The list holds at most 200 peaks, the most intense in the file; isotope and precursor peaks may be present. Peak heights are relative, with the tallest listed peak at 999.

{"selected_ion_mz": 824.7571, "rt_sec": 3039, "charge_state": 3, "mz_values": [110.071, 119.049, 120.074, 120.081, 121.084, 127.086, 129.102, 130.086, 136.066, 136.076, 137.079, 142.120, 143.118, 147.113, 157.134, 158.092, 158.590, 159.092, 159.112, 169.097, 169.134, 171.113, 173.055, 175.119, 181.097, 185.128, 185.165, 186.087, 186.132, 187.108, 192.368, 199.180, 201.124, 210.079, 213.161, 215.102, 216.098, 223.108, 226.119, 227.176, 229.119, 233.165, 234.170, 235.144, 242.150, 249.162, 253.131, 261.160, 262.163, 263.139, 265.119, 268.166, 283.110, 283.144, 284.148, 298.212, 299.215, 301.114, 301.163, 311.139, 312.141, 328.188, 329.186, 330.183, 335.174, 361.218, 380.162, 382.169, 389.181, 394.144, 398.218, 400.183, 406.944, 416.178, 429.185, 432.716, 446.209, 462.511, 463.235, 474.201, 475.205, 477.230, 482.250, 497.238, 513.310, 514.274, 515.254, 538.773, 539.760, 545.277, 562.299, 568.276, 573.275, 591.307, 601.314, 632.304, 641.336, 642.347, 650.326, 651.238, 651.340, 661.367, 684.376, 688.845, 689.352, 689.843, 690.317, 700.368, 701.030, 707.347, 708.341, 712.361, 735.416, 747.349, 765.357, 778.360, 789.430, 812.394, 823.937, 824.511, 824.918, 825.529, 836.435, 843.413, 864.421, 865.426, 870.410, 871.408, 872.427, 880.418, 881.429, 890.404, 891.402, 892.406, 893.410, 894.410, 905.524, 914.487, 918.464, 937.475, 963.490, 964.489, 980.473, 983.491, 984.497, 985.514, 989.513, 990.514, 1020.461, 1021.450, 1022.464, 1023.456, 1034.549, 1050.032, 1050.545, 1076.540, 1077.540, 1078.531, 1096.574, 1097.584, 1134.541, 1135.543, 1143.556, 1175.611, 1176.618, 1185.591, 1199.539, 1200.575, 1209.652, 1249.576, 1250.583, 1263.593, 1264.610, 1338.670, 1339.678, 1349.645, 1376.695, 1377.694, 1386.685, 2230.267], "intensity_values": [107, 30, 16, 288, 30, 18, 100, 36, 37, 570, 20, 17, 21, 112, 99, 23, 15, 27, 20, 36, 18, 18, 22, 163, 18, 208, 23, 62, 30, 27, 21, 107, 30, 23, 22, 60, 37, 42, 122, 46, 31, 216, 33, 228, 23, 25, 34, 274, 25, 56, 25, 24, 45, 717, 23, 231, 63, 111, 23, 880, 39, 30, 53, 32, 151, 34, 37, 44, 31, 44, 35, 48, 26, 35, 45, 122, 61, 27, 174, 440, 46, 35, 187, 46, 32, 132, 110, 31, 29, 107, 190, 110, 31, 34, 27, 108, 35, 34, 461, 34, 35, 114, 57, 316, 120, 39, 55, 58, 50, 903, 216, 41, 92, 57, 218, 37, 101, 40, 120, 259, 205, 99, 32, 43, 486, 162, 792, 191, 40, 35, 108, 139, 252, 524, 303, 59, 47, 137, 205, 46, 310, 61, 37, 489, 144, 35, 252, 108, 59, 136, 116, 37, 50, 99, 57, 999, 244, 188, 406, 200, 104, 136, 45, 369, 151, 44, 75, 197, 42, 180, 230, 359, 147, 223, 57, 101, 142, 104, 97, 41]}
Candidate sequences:
1. HYITSYVVDGQIIIYGPAYSGR - 0.99
Formula: C115H170N28O33 | Error: +0.4 ppm | Observed mass: 2471.249 Da
Matched peaks: {"110.071": "imm(H)", "136.076": "imm(Y)", "137.079": "imm(Y) M+1", "158.092": "y1-NH3", "175.119": "y1", "226.119": "internal GPA", "301.114": "internal DGQ", "301.163": "y3-H2O", "389.181": "internal YGPA", "400.183": "internal VDGQ", "432.716": "b7^2", "477.230": "internal YVVD", "482.250": "b8^2", "539.760": "b9^2", "568.276": "b10^2", "632.304": "b11^2", "650.326": "y6", "688.845": "b12^2", "689.352": "b12^2 M+1", "690.317": "y7-NH3", "707.347": "y7", "747.349": "b6-H2O", "765.357": "b6", "836.435": "a7", "864.421": "b7", "865.426": "b7 M+1", "870.410": "y8", "871.408": "y8 M+1", "963.490": "b8", "964.489": "b8 M+1", "983.491": "y9", "984.497": "y9 M+1", "1096.574": "y10", "1097.584": "y10 M+1", "1135.543": "b10", "1209.652": "y11", "1263.593": "b11", "1376.695": "b12", "1377.694": "b12 M+1"}

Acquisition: The sample was sourced from Homo sapiens. The fragments were produced by HCD.